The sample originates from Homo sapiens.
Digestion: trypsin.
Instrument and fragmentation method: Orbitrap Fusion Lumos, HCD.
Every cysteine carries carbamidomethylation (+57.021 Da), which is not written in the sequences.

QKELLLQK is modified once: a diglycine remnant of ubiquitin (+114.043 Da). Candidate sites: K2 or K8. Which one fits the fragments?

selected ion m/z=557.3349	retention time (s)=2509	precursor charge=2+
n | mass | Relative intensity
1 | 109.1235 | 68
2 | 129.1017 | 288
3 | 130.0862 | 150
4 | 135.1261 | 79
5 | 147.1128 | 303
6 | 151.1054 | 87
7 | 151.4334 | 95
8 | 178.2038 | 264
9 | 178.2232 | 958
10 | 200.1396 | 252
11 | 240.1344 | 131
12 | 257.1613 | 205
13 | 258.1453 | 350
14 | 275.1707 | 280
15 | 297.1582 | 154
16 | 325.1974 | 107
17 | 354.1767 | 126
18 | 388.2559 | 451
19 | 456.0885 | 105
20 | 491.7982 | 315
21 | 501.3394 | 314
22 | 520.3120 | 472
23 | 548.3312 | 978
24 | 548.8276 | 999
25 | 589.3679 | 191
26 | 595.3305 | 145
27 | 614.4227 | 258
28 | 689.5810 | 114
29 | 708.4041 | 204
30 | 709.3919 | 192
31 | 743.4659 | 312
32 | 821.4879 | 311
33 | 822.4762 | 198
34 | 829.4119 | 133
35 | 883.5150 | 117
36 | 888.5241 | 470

The modification is placed on K2, which gives QK[+114.0429]ELLLQK. K2, not K8, is consistent with y3 at 388.2559, y4 at 501.3394 and y6 at 743.4659.

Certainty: 0.99
Peak assignments: y1 (147.1128); y2 (275.1707); y3 (388.2559); y4 (501.3394); y5 (614.4227); y6 (743.4659); y1-H2O (129.1017); y1-NH3 (130.0862); y2-H2O (257.1613); y2-NH3 (258.1453); b2-NH3 (354.1767); b5-H2O (708.4041); b5-NH3 (709.3919); b6-H2O (821.4879); b6-NH3 (822.4762); precursor-H2O 2+ (548.3312); precursor-H2O 2+ isotope (548.8276)